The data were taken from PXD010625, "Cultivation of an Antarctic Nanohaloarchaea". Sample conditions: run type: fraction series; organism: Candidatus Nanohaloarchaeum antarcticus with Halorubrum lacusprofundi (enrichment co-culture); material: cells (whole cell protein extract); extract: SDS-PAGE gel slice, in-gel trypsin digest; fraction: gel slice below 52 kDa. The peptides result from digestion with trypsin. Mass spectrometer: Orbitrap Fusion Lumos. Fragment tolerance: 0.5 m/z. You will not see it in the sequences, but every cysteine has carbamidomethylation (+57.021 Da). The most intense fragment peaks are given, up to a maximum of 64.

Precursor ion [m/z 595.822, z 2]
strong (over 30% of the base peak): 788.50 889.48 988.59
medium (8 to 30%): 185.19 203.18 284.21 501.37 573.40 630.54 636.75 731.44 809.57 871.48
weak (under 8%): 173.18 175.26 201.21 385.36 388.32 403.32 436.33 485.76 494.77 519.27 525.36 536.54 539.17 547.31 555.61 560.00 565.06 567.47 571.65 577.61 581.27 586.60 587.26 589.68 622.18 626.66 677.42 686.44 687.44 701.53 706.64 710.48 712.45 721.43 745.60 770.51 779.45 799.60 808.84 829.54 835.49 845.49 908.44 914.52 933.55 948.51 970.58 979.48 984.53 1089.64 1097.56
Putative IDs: {"TTVTGTEIVNR": "very strong"}
Modified residues: none; Formula: C49H87N15O19; Residues the ladder does not order: V9-R11
Peak labels: {"b_2-18": 185.19, "b_2": 203.18, "b_3-18": 284.21, "b_4-18": 385.36, "y_3": 388.32, "b_4": 403.32, "y_4": 501.37, "y_5": 630.54, "y_6": 731.44, "y_7-18": 770.51, "y_7": 788.50, "y_8-18": 871.48, "y_8": 889.48, "y_9-18": 970.58, "y_9": 988.59, "y_10": 1089.64}